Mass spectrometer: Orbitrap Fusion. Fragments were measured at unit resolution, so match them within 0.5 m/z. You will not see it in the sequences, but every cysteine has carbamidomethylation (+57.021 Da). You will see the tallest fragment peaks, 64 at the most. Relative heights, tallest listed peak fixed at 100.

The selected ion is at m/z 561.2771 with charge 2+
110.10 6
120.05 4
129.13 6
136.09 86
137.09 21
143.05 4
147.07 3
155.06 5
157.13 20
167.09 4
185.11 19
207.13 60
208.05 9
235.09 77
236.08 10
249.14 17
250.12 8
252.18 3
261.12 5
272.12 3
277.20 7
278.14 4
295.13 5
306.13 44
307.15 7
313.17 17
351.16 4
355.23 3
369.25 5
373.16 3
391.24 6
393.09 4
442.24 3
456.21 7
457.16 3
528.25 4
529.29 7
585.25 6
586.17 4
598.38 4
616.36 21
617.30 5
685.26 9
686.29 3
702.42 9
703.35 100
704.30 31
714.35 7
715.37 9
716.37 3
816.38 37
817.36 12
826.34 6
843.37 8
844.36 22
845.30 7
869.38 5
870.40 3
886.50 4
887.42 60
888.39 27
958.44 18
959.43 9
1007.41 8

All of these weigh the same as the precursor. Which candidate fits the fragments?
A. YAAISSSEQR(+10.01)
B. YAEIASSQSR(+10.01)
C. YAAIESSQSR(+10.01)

YAAISSSEQR(+10.01), option A. b and y ions matched in the spectrum: 11 for A, 5 for B and 8 for C.

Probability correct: 99%
Identified fragments: y1-H2O = 167.09, y1 = 185.11, a2 = 207.13, b2 = 235.09, y2-H2O = 295.13, b3 = 306.13, y2 = 313.17, a4 = 391.24, y3 = 442.24, y4 = 529.29, y5 = 616.36, y5 isotope = 617.30, y6-H2O = 685.26, y6 = 703.35, y6 isotope = 704.30, y7 = 816.38, y7 isotope = 817.36, y8-H2O = 869.38, y8 = 887.42, y8 isotope = 888.39, y9 = 958.44, y9 isotope = 959.43